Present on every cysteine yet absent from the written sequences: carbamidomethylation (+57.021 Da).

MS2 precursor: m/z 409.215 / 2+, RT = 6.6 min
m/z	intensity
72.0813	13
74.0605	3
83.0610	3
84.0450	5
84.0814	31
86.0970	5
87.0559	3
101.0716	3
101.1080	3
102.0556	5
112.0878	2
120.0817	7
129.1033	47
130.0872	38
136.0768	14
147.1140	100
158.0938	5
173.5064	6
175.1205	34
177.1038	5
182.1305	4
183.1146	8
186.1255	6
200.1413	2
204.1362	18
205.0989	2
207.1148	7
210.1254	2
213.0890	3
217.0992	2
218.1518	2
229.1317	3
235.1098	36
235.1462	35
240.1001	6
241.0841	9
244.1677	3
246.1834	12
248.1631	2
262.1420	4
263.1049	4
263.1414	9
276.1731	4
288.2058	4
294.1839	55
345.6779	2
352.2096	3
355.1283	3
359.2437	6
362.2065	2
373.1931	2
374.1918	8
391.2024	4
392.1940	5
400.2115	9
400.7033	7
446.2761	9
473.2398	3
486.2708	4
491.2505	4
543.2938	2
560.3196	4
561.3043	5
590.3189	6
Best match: QENSLAR
Certainty: fairly high, 95%
Mods: none; Elemental formula: C32H56N12O13; Share of listed intensity explained: 18%; Bonds covered: 4 of 6; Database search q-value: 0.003; Protein: Anaphase spindle elongation protein (ASE1, P50275); Species: Saccharomyces cerevisiae; Precursor neutral mass: 816.415 Da; Residues the ladder does not order: Q1-E2, L5-A6
Ion assignments: immonium E-H2O at 84.0450; immonium L/I at 86.0970; immonium N at 87.0559; a1 at 101.0716; immonium E at 102.0556; immonium R-NH3 at 112.0878; y1-NH3 at 158.0938; y1 at 175.1205; y2-NH3 at 229.1317; b2-H2O at 240.1001; b2-NH3 at 241.0841; b3-NH3 at 355.1283; y3 at 359.2437; prec-H2O²⁺ at 400.2115; prec-NH3²⁺ at 400.7033; y4 at 446.2761; y5-NH3 at 543.2938; y5 at 560.3196

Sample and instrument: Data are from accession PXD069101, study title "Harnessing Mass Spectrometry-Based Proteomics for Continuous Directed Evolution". organism=Saccharomyces cerevisiae. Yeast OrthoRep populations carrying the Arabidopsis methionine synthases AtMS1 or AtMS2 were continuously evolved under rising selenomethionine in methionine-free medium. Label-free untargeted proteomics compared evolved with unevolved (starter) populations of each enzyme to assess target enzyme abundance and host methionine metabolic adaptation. Enzyme: trypsin. Fragmentation | HCD.